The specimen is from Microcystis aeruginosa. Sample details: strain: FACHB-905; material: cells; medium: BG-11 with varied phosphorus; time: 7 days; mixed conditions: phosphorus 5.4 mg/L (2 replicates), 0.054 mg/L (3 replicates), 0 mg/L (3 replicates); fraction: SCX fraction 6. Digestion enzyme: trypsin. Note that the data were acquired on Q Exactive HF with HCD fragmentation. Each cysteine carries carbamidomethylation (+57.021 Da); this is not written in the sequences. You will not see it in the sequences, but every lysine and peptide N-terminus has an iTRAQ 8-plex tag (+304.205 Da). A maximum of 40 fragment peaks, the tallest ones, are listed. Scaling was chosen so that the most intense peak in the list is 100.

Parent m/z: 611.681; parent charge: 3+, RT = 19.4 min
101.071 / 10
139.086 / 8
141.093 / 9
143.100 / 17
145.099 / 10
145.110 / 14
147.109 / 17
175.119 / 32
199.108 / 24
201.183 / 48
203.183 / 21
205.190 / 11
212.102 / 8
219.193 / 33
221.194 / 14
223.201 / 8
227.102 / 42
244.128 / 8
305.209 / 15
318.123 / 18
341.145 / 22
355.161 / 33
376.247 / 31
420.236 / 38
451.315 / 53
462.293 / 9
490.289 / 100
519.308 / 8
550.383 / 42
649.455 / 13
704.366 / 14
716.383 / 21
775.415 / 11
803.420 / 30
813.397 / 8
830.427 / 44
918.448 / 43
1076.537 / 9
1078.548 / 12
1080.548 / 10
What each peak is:
y1+ +K: 451.32
y2+ +V: 550.38
y3+ +V: 649.46
b1+ +A: 376.25
b2+ +N: 490.29
b4+ +PE: 716.38
b5+ +N: 830.43
b5-NH3+: 813.40
a2+: 462.29
int(NPE): 341.15
int(PEQ): 355.16
imm Q: 101.07
cleaved tag: 305.21
Match: ANPENPEQVVK (confidence 0.99)
Formula: C66[13C]14H133N21[15N]2O25
Calculated mass: 1832.0253 Da
Matched intensity: 44%
Bonds covered: 7 of 10
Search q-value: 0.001
Species: Microcystis aeruginosa